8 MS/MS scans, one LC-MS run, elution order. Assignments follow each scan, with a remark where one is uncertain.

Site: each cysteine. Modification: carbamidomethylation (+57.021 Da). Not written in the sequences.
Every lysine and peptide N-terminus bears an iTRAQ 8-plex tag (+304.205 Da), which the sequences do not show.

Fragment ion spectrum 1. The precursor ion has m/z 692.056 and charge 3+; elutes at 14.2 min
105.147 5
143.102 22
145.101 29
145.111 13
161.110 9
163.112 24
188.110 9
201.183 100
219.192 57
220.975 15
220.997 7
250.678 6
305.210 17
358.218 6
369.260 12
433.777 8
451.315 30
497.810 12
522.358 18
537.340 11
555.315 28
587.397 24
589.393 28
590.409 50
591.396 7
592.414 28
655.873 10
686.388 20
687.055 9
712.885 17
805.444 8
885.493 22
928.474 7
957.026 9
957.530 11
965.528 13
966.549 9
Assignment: KEQDSNNQAK
Reliability: probable
Not ruled out: none
Mods: only the fixed ones | Calculated mass: 2073.1583 Da | Residues the ladder does not order: S5-N6
Peak assignments:
  305.210 whole tag
  369.260 b1++
  433.777 b2++
  451.315 y1+
  497.810 b3++
  522.358 y2+
  555.315 b4++
  655.873 b6++
  686.388 p-NH3+++
  712.885 b7++
  965.528 y6+

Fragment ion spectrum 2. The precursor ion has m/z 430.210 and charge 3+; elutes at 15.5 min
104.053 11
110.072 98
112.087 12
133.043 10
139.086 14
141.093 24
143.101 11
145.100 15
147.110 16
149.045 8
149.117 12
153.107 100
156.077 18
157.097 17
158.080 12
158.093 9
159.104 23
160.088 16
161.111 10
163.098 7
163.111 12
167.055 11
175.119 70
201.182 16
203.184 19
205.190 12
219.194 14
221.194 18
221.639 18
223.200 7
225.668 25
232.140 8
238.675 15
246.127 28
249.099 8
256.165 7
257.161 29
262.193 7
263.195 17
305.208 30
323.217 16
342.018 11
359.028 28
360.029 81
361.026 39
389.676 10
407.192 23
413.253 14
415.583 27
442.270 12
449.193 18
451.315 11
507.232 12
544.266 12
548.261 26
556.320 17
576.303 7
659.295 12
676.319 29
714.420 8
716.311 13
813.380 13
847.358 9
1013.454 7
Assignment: HMGDMTHR
Reliability: favoured
Not ruled out: none
Peak assignments:
  104.053 imm. M
  110.072 imm. H
  112.087 imm. R-NH3
  158.093 y1-NH3+
  175.119 y1+
  221.639 b1++
  442.270 b1+
  544.266 y4+
  659.295 y5+
  716.311 y6+
  847.358 y7+

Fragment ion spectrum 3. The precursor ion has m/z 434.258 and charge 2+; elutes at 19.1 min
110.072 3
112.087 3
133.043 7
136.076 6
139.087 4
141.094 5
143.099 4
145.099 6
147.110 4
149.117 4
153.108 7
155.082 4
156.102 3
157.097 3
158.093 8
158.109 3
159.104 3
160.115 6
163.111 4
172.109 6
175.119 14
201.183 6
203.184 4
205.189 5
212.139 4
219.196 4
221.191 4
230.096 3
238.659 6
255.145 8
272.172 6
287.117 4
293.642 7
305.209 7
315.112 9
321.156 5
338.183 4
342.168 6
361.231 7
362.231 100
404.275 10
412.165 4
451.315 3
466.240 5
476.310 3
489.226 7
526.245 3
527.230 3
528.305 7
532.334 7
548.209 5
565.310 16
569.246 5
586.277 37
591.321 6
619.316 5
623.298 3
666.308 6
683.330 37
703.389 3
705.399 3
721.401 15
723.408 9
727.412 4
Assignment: no reliable match

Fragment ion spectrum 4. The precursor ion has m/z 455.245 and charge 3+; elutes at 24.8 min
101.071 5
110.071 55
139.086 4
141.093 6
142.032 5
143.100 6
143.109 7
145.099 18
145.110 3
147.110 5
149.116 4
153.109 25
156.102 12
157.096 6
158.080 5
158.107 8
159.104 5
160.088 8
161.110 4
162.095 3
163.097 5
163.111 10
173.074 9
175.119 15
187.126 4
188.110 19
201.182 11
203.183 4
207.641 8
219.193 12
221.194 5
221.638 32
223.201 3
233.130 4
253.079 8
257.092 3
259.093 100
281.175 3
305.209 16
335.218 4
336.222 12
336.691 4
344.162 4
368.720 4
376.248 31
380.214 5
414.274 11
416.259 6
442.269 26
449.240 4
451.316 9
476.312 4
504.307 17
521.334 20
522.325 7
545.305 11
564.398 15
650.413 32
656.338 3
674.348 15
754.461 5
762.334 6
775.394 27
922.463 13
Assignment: HFTEEQLR
Reliability: probable
Not ruled out: none
Mods: only the fixed ones | Calculated mass: 1362.7199 Da | Residues the ladder does not order: Q6-L7
Peak assignments:
  101.071 imm. Q
  110.071 imm. H
  175.119 y1+
  221.638 b1++
  336.691 b3-H2O++
  414.274 a1+
  416.259 y3+
  442.269 b1+
  449.240 p-H2O+++
  545.305 y4+
  656.338 y5-H2O+
  674.348 y5+
  775.394 y6+
  922.463 y7+

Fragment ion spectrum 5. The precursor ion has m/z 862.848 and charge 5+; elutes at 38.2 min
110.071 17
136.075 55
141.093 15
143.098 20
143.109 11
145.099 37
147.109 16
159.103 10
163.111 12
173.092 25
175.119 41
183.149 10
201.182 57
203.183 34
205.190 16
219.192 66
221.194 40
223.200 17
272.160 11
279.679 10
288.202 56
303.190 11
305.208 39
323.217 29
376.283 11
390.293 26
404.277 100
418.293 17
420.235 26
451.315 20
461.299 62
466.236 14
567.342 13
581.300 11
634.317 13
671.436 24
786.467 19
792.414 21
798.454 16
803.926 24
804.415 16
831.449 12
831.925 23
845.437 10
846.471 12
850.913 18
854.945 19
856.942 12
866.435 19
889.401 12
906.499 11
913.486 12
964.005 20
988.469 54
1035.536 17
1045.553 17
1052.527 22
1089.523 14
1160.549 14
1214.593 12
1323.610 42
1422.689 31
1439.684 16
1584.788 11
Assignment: VGPIDNSGYSNADKEDITLEYKPQEGTTAER
Reliability: probable
Not ruled out: none
Mods: only the fixed ones | Calculated mass: 4309.2118 Da | Residues the ladder does not order: P3-I4, N6-I17, Y21-K22, P23-E25, G26-E30
Peak assignments:
  136.075 imm. Y
  175.119 y1+
  376.283 a1+
  404.277 b1+
  461.299 b2+
  634.317 y6+
  671.436 b4+
  786.467 b5+
  792.414 y11++
  856.942 y12++
  913.486 y13++
  964.005 y14++
  988.469 y9+

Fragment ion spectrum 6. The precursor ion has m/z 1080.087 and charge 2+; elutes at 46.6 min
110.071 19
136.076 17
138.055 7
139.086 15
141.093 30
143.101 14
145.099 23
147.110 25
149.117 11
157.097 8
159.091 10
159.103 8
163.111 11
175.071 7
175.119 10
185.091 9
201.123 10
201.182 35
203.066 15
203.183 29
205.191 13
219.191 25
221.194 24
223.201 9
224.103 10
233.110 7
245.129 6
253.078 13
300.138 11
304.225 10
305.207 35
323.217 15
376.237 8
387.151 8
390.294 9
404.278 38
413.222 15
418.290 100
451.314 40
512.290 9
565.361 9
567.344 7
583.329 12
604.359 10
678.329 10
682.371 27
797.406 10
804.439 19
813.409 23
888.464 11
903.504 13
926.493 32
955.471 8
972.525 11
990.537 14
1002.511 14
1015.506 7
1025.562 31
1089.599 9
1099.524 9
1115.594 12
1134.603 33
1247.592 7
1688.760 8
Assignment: VYDMLVPNEASANK
Reliability: probable
Not ruled out: none
Mods: only the fixed ones | Calculated mass: 2158.1554 Da | Residues the ladder does not order: P7-A12
Peak assignments:
  136.076 imm. Y
  404.278 b1+
  451.314 y1+
  565.361 y2+
  567.344 b2+
  682.371 b3+
  813.409 b4+
  926.493 b5+
  1025.562 b6+
  1134.603 y8+

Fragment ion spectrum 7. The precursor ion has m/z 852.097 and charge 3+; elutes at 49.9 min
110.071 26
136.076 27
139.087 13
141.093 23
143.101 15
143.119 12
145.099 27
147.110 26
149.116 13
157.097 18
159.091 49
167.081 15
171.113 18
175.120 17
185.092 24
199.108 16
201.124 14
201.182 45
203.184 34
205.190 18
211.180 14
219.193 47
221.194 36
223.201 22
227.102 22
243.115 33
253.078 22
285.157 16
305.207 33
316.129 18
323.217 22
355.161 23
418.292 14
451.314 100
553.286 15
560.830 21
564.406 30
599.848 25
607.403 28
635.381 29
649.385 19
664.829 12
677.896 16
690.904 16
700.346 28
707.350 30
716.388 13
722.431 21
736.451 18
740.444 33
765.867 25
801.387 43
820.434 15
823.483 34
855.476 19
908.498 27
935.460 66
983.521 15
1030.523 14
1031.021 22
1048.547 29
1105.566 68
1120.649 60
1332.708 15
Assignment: no reliable match
Several fragments fit a peptide of similar m/z: TEGDIDIGINVPSISGDIK (3+, m/z 851.14): y1+ 451.314, y2+ 564.406, b4+ 707.350, y4+ 736.451, b5+ 820.434, y5+ 823.483, b6+ 935.460, b7+ 1048.547, b8+ 1105.566, y8+ 1120.649

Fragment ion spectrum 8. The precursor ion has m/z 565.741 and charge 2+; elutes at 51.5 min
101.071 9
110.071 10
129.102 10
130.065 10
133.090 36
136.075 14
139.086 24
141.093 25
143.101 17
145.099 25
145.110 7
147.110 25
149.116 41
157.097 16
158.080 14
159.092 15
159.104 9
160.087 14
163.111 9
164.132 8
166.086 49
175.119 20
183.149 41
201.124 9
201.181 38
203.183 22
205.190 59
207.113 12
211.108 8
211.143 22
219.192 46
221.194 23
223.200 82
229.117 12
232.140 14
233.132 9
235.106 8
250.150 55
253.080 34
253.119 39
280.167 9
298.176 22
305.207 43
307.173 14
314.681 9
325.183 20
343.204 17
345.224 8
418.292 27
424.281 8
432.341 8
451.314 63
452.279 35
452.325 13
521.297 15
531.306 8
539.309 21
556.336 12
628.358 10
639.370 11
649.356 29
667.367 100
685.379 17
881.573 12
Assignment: unassigned

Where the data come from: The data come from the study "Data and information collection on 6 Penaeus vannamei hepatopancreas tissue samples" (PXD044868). Source species: Penaeus vannamei. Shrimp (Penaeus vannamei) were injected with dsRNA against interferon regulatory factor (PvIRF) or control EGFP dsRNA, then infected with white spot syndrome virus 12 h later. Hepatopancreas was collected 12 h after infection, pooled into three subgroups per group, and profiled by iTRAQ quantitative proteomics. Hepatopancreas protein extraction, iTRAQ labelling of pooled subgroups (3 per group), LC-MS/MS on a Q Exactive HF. Sample details: material: hepatopancreas; treatment: white spot syndrome virus infection; time: 12 h post infection. Proteins were subjected to digestion with trypsin. Instrument used: Q Exactive HF.